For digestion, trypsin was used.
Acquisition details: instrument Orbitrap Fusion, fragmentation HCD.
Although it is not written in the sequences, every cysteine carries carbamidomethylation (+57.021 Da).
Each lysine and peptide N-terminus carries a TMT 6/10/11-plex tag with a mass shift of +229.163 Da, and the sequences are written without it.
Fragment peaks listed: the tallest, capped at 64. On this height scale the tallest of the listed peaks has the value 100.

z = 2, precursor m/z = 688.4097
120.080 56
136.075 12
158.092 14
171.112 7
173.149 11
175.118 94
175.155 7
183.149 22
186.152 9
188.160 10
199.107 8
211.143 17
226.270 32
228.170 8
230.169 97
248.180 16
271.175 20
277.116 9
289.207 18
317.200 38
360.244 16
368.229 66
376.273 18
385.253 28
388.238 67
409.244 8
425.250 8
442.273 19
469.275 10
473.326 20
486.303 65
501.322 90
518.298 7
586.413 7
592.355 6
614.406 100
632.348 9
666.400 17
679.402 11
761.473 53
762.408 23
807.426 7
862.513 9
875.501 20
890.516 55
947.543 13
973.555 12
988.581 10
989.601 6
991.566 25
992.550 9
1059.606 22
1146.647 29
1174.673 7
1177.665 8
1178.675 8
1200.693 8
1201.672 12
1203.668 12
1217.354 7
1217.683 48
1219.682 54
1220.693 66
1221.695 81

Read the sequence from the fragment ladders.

With a charge of 2+, the precursor at m/z 688.4097 amounts to 1374.805 Da as a neutral molecule.

y series | from C-terminus | start H2O + H+ (19.018):
y1 175.118: +156.100 = R
y3 385.253: +210.135 = tentatively L/I + P, order unknown
y4 486.303: +101.050 = T
y6 762.408: +276.105 = tentatively E + F, order unknown
y7 875.501: +113.093 = L/I
y8 988.581: +113.080 = L/I
y9 1059.606: +71.025 = A
From: last y ion; to: whole peptide (MH+); difference: 316.21 = S with the terminal +229.16

Reading the b ions from the N-terminus, with a proton (1.007) as the start:
b1 317.200: +316.193 = S with the terminal +229.16
b2 388.238: +71.038 = A
b3 501.322: +113.084 = L/I
b4 614.406: +113.084 = L/I
b5 761.473: +147.067 = F
b6 890.516: +129.043 = E
b7 991.566: +101.050 = T
Last b ion to whole peptide (MH+, less water): 366.24 = a stretch of undetermined residues

These steps get as far as SALLFET<210.135>R, leaving the gaps open. L = Leu or Ile.

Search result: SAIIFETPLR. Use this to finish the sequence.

210.135: PL, 210.137 by calculation
Peptide mass: 1374.807 Da (calculated).

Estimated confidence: 99%
Identified fragments: 120.080 -> imm F | 158.092 -> y1-NH3+ | 171.112 -> int TP-CO | 175.118 -> y1+ | 183.149 -> int PL-CO | 199.107 -> int TP | 211.143 -> int PL | 230.169 -> intact tag | 271.175 -> y2-NH3+ | 277.116 -> int FE | 289.207 -> a1+ | 317.200 -> b1+ | 360.244 -> a2+ | 368.229 -> y3-NH3+ | 385.253 -> y3+ | 388.238 -> b2+ | 469.275 -> y4-NH3+ | 473.326 -> a3+ | 486.303 -> y4+ | 501.322 -> b3+ | 586.413 -> a4+ | 614.406 -> b4+ | 679.402 -> parent-H2O++ | 761.473 -> b5+ | 762.408 -> y6+ | 875.501 -> y7+ | 890.516 -> b6+ | 973.555 -> b7-H2O+ | 988.581 -> y8+ | 991.566 -> b7+ | 1059.606 -> y9+